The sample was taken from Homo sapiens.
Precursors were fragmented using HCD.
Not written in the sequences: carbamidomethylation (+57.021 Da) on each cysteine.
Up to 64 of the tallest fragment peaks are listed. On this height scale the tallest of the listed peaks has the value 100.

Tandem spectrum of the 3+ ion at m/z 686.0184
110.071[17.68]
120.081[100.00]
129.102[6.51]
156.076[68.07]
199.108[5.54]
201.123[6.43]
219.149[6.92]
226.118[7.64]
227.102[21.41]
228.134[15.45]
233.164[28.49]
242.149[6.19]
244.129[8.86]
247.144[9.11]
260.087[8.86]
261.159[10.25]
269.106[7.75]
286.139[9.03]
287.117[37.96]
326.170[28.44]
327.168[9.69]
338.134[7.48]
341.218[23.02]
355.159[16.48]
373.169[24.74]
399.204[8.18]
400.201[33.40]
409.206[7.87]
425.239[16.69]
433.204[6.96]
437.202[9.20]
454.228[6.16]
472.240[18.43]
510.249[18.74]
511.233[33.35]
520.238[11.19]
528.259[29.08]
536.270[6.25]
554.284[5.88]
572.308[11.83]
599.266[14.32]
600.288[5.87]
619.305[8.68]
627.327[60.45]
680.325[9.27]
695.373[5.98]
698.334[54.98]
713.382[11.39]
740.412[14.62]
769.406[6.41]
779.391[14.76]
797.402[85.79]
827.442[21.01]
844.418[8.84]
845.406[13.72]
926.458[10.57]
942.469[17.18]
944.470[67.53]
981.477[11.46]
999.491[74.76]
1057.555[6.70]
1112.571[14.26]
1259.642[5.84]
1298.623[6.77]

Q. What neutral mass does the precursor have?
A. Computed: 2055.033 Da. Method: (m/z − 1.00728) × 3.

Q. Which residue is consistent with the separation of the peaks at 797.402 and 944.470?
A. Subtraction gives 147.068, which matches the residue mass of phenylalanine (F) (147.068).

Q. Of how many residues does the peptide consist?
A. Residues: 18.

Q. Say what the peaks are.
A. {"y1": 156.076, "y2": 287.117, "y3": 400.201, "y4": 528.259, "y5": 627.327, "y6": 740.412, "y7": 827.442, "y8": 942.469, "y9": 999.491, "y10": 1112.571, "y11": 1259.642, "b2": 244.129, "b3": 373.169, "b5": 599.266, "b6": 698.334, "b7": 797.402, "b7^2": 399.204, "b8": 944.470, "b9": 1057.555, "y2-18": 269.106, "y4-18": 510.249, "y4-17": 511.233, "y9-18": 981.477, "b2-18": 226.118, "b2-17": 227.102, "b3-18": 355.159, "b6-18": 680.325, "b7-18": 779.391, "b8-18": 926.458, "b12-18": 1298.623, "a7": 769.406, "internal-SL": 201.123, "internal-VF-28": 219.149, "internal-VQ": 228.134, "internal-FI-28": 233.164, "internal-QL": 242.149, "internal-VF": 247.144, "internal-GDS": 260.087, "internal-FI": 261.159, "internal-IGD": 286.139, "internal-PEV": 326.170, "internal-LVQ": 341.218, "internal-PEVV": 425.239, "internal-FIGD": 433.204, "internal-PEVVF": 572.308, "imm(H)": 110.071, "imm(F)": 120.081}

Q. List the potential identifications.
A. DKEPEVVFIGDSLVQLMH 0.99

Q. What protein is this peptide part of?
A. Platelet-activating factor acetylhydrolase IB subunit alpha1 (PAFAH1B3, Q15102), residues 36 to 53.

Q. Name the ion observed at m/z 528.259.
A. The peak at m/z 528.259 is assigned to y4, which represents the last 4 residues (QLMH), charge 1+.

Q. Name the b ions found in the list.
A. b2, b3, b5, b6, b7, b8 and b9.